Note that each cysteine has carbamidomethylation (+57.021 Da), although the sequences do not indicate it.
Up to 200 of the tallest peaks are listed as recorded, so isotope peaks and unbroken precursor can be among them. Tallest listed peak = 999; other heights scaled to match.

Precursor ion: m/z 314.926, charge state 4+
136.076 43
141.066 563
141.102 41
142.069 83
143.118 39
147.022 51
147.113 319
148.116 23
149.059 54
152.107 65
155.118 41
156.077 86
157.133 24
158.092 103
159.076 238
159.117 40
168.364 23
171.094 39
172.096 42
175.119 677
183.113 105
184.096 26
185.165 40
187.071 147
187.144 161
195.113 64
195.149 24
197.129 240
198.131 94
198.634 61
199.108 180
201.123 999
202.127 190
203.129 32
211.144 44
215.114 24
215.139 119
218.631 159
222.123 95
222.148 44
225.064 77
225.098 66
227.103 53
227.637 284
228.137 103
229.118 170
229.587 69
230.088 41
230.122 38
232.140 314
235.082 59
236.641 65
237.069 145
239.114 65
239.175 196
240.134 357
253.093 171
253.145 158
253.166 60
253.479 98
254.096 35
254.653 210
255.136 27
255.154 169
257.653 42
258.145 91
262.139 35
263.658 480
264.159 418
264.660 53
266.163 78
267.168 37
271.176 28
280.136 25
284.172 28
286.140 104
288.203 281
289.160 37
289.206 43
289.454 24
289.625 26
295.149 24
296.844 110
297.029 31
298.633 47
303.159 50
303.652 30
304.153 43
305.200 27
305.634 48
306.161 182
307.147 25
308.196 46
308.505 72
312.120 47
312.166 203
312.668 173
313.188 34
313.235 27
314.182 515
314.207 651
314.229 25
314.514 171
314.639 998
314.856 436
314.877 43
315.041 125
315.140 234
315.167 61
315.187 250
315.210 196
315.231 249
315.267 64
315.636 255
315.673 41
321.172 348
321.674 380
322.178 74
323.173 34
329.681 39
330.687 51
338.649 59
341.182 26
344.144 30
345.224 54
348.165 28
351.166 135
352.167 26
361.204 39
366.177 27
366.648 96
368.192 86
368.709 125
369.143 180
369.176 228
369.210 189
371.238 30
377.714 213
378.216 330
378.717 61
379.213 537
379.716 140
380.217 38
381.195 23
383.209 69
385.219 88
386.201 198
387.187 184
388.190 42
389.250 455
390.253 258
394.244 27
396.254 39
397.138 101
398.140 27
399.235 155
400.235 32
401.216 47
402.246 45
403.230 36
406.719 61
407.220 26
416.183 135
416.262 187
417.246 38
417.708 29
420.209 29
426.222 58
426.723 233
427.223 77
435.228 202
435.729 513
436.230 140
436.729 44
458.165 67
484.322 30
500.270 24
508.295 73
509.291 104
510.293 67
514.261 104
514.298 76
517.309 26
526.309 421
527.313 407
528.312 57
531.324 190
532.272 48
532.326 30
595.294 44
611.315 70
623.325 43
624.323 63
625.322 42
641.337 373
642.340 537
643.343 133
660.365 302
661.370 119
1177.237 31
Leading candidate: EKEIPELRN[+0.9840]K
Posterior probability: 0.98
Other possibilities: none in contention
Formula: C54H93N15O19
Calculated monoisotopic mass: 1255.6772 Da
Share of listed intensity explained: 12%
Bond coverage: 7 of 9
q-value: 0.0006
From protein: DNA repair protein RAD50 (RAD50, Q92878)
Stretches of unproven order: E1-K2, L7-R8
Labelled peaks: 147.113 y1, 148.116 y1 isotope, 240.134 b2-H2O, 253.145 y6+++, 253.479 y6+++ isotope, 257.653 y4-NH3++, 258.145 b2, 262.139 y2, 266.163 y4++, 330.687 y5++, 369.176 b3-H2O, 379.213 y6++, 379.716 y6++ isotope, 380.217 y6++ 2nd isotope, 387.187 b3, 388.190 b3 isotope, 401.216 y3-NH3, 500.270 b4, 514.298 y4-NH3, 531.324 y4, 532.326 y4 isotope, 660.365 y5, 661.370 y5 isotope

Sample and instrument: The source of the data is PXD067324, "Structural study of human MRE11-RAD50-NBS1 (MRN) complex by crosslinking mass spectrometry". The sample under study is from Homo sapiens. Crosslinking mass spectrometry of purified recombinant human MRE11-RAD50-NBS1 (MRN) complex bound to DNA in the presence of ATM, to support cryo-EM structural models of DNA end sensing. One crosslinked gel sample was injected twice with two stepped collision energy settings. Experimental condition: material: purified recombinant MRN complex with ATM and DNA; strain: Expi293F (expression host); treatment: BS3 crosslinking with 80 bp dsDNA, ATP and ATM; extract: in-gel trypsin digest. The digesting enzyme was trypsin. These spectra were measured on Orbitrap Exploris 480. Fragments with a clear isotope pattern were recalculated as singly charged ions.